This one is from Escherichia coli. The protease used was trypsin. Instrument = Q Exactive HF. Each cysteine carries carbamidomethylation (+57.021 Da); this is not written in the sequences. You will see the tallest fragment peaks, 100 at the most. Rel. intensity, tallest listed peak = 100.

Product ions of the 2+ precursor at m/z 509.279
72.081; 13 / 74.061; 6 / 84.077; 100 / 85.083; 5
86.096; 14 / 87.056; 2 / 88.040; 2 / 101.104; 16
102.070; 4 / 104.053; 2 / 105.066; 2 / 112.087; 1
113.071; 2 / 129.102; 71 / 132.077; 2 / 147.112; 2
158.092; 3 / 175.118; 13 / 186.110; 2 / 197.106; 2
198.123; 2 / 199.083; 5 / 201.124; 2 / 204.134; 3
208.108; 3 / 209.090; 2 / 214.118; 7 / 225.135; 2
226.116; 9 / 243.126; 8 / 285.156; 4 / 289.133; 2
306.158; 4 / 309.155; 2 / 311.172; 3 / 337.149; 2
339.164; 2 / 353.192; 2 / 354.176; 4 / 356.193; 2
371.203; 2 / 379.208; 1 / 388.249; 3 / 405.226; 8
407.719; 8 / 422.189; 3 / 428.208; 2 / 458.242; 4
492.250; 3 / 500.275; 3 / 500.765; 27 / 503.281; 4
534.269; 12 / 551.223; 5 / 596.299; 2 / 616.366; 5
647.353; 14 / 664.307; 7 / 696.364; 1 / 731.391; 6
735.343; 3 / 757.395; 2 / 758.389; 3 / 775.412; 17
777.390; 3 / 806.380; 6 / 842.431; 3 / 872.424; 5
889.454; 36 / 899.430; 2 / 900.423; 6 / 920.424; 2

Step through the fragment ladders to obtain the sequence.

Precursor record: m/z 509.279 | charge 2+ | neutral mass 1016.543 Da.

With water plus a proton (19.018) as the starting point, the y ladder from the C-terminus reads:
y1 175.118: +156.100 = R
y2 306.158: +131.040 = M
y3 405.226: +99.068 = V
y4 534.269: +129.043 = E
y5 647.353: +113.084 = L/I
y6 775.412: +128.059 = Q
y7 889.454: +114.042 = N
Last y -> MH+ (whole peptide): 128.10 = K

The spectrum is assigned to KNQLEVMR, calculated mass 1016.544 Da. The ladders do not distinguish L from I.

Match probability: 99%
Ion assignments:
mz,ion
889.454,y7
500.765,parent-NH3(2+)
775.412,y6
86.096,imm L/I
647.353,y5
72.081,imm V
175.118,y1
534.269,y4
226.116,b2-NH3
405.226,y3
872.424,y7-NH3
306.158,y2
354.176,b3-NH3
758.389,y6-NH3
500.275,parent-H2O(2+)
158.092,y1-NH3
371.203,b3
289.133,y2-NH3
104.053,imm M
757.395,y6-H2O
356.193,internal NQL
353.192,b3-H2O
596.299,b5-NH3
87.056,imm N
225.135,b2-H2O
379.208,y6-H2O(2+)
112.087,imm R-NH3